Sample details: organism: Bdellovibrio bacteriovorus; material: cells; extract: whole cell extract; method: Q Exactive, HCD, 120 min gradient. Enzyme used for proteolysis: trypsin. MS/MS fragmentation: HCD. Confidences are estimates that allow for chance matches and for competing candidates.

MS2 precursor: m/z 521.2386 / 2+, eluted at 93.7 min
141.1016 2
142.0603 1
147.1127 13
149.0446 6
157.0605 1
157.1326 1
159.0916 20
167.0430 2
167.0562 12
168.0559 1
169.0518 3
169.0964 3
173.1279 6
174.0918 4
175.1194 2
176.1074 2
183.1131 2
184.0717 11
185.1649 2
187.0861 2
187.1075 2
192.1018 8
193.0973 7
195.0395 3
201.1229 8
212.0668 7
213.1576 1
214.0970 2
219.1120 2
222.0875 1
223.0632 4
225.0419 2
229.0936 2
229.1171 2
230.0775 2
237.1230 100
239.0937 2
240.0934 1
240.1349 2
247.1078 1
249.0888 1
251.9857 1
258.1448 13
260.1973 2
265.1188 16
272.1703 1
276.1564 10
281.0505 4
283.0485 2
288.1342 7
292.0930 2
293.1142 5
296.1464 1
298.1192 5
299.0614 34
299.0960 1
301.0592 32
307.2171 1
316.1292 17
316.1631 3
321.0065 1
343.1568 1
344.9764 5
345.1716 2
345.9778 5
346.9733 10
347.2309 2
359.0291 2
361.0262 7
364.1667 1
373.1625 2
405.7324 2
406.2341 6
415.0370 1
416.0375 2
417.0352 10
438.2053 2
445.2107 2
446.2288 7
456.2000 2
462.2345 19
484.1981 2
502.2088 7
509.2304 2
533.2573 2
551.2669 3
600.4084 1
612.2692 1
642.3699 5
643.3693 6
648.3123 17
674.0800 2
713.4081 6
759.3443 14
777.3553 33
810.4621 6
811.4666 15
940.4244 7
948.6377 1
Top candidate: TYEWWEK, probability 99%
Backbone bonds with an ion: 6 of 6 | Taxon: Bdellovibrio bacteriovorus | Observed mass: 1040.463 Da
Assigned peaks: 147.1127 y1, 159.0916 immonium W, 237.1230 a2, 247.1078 b2-H2O, 258.1448 y2-H2O, 265.1188 b2, 276.1564 y2, 288.1342 int. EW-CO, 293.1142 int. YE, 298.1192 int. EW-H2O, 316.1292 int. EW, 345.1716 int. WW-CO, 373.1625 int. WW, 445.2107 y3-NH3, 462.2345 y3, 484.1981 int. EWW-H2O, 502.2088 int. EWW, 648.3123 y4, 759.3443 y5-H2O, 777.3553 y5, 940.4244 y6